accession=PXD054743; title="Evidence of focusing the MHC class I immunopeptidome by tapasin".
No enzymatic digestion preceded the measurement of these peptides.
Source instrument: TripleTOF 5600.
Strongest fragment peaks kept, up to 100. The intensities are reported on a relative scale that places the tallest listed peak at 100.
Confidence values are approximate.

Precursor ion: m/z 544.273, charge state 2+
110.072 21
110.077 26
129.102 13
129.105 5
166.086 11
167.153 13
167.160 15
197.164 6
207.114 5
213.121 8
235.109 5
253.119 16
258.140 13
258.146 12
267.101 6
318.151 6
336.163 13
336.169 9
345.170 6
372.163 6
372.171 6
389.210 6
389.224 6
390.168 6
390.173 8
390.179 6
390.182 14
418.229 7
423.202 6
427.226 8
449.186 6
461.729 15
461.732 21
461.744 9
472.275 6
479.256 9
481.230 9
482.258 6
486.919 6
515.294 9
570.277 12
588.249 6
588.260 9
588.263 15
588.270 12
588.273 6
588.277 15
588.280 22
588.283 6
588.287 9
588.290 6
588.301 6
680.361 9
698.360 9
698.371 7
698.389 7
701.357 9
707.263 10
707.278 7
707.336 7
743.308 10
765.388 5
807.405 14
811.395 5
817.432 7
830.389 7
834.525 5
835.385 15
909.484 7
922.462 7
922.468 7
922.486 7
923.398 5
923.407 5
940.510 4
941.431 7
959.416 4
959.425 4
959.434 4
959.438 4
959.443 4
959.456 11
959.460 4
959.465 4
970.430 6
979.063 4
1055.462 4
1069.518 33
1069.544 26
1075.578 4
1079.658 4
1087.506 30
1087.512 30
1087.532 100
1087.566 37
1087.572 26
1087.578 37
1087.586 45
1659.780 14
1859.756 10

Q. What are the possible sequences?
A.
1. KEEIPTHSF: high, 99%

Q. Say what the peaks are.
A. 110.072 Imm-H | 166.086 y1 | 235.109 y2-H2O | 253.119 y2 | 258.146 b2 | 372.163 y3-H2O | 390.179 y3 | 461.732 b8 2+ | 482.258 b4-H2O | 570.277 y5-H2O | 588.277 y5 | 680.361 b6-H2O | 698.371 b6 | 701.357 y6 | 817.432 b7-H2O | 830.389 y7 | 922.462 b8 | 941.431 y8-H2O | 959.443 y8

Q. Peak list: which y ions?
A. y1, y2, y3, y5, y6, y7 and y8.